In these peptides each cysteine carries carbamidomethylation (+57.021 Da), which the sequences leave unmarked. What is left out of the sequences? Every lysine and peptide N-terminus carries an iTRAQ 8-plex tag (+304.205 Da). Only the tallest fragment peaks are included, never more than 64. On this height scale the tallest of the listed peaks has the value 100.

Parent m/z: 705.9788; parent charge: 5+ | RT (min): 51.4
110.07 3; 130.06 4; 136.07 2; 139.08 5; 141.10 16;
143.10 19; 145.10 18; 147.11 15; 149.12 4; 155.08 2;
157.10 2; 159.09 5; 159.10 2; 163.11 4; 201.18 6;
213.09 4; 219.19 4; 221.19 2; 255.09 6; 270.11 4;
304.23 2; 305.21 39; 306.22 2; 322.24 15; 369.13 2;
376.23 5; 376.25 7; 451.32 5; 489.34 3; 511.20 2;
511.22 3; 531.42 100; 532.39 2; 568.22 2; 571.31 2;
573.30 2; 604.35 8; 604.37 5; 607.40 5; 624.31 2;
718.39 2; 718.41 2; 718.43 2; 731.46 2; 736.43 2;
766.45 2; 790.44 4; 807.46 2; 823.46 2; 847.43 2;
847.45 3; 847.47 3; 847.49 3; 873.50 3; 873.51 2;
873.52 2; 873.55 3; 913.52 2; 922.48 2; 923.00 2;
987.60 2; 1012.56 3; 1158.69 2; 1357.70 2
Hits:
1. ALDWGPSGGPDLIVDDGGDATLLIHEGVK, high, 90%
Formula: C143[13C]14H249N39[15N]2O50 | Theoretical neutral mass: 3524.8612 Da | Mass error: -1.0 ppm | Matched intensity: 13% | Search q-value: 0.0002 | From protein: Adenosylhomocysteinase (Ahy_B03g061767, A0A444ZRU7) | Location: 124-152 | Species: Arachis hypogaea | Measured neutral mass: 3524.858 Da
Ion assignments: {"110.07": "immonium H", "159.09": "immonium W", "376.25": "b1", "451.32": "y1", "489.34": "b2", "604.35": "b3", "607.40": "y3", "718.43": "y4-H2O", "790.44": "b4", "807.46": "y13^2+", "847.47": "b5", "873.51": "y5", "922.48": "y15^2+"}

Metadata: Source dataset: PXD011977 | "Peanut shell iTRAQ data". The sample analysed here came from Arachis hypogaea. Recorded for this sample: run type: fraction series; material: shell; extract: high-pH reversed-phase peptide fraction; itraq channels: mixed treatment conditions. The peptides result from digestion with trypsin. The mass spectrometer was TripleTOF 5600.